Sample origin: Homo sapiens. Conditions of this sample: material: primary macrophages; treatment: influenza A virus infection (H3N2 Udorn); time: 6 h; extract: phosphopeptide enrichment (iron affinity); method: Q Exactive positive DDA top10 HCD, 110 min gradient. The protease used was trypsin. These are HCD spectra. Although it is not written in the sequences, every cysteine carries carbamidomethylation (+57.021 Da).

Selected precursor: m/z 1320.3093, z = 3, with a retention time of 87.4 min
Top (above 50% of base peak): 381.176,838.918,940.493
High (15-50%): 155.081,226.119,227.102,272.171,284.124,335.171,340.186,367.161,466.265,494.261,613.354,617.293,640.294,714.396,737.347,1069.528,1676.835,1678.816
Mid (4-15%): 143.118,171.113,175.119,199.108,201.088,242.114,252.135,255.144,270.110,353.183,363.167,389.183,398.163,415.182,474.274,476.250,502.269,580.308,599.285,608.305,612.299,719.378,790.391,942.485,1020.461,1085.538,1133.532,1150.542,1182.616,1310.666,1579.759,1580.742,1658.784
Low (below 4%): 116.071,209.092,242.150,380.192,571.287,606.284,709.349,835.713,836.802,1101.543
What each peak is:
m/z 175.119: y1+ +R
m/z 272.171: y2+ +P
m/z 613.354: y5+ +PML
m/z 714.396: y6+ +T
m/z 940.493: y8+ +PE
m/z 1069.528: y9+ +E
m/z 1182.616: y10+ +L
m/z 1310.666: y12+ +GA
m/z 1579.759: y15+ +PGD
m/z 790.391: y15++
m/z 1676.835: y16+ +P
m/z 838.918: y16++
m/z 1085.538: y21++
m/z 171.113: b2+ +GL
m/z 242.150: b3+ +A
m/z 612.299: b7+
m/z 1150.542: b11+
m/z 255.144: y2-NH3+
m/z 353.183: b4-H2O+
m/z 143.118: a2+
m/z 155.081: int. PG
m/z 199.108: int. TP
m/z 201.088: int. AE
m/z 209.092: int. EP-H2O
m/z 226.119: int. PQ
m/z 227.102: int. EP
m/z 242.114: int. PGS
m/z 252.135: int. PGP
m/z 270.110: int. PGD
m/z 284.124: int. EPG
m/z 340.186: int. PEL
m/z 367.161: int. PPGD
m/z 380.192: int. PQPG
m/z 381.176: int. PGPE
m/z 389.183: int. PGSF
m/z 398.163: int. PGDGA
m/z 415.182: int. PSTE
m/z 494.261: int. PGPEL
m/z 502.269: int. PGSFL
m/z 606.284: int. PQPGPE
m/z 617.293: int. PGSFLD
m/z 640.294: int. PSTEPQ
Best hit: GLAEPGSFLDYPSTEPQPGPELPPGDGALEPETPMLPR (prob. 90%)
Calculated mass: 3957.8983 Da
Protein: Reticulon-1 (RTN1, Q16799)
Measured neutral mass: 3957.906 Da
Order taken from the database: G1-L2, E4-S7, F8-Y11, P12-Q17, P18-L22, P24-D26, G27-A28, P31-E32, P34-L36